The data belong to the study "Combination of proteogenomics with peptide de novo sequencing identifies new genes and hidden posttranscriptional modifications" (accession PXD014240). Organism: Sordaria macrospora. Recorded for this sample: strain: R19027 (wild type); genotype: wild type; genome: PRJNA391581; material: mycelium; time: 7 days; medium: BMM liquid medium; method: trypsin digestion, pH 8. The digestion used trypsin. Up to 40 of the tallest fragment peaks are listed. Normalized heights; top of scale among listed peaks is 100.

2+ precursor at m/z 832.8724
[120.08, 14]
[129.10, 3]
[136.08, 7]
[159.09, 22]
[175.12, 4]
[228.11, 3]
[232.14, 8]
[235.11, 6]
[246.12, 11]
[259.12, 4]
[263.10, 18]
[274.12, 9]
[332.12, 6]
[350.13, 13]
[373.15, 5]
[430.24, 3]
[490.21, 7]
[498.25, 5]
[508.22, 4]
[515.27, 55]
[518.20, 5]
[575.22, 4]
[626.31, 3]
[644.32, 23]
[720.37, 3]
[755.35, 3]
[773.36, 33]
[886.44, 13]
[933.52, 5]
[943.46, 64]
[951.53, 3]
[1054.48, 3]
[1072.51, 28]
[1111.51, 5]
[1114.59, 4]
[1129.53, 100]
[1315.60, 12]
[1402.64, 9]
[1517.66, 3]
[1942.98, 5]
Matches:
* FDSWGEGLEEPWGR - 0.99
Modifications: none
Calculated mass: 1663.7267 Da
Matched intensity: 89%
Backbone bonds with an ion: 12 of 13
From protein: GA4 desaturase (SMACR_01528, A0A8S8ZZE0)
Location: 316-329
Measured neutral mass: 1663.730 Da
Cleavage: one end was not made by the enzyme
Peak labels:
- 120.08: immonium F
- 159.09: immonium W
- 175.12: y1
- 232.14: y2
- 235.11: a2
- 246.12: internal SW-CO
- 263.10: b2
- 274.12: internal SW
- 332.12: b3-H2O
- 350.13: b3
- 373.15: internal WGE
- 498.25: y4-NH3
- 515.27: y4
- 518.20: b4-H2O
- 626.31: y5-H2O
- 644.32: y5
- 755.35: y6-H2O
- 773.36: y6
- 886.44: y7
- 943.46: y8
- 1072.51: y9
- 1111.51: y10-H2O
- 1129.53: y10
- 1315.60: y11
- 1402.64: y12
- 1517.66: y13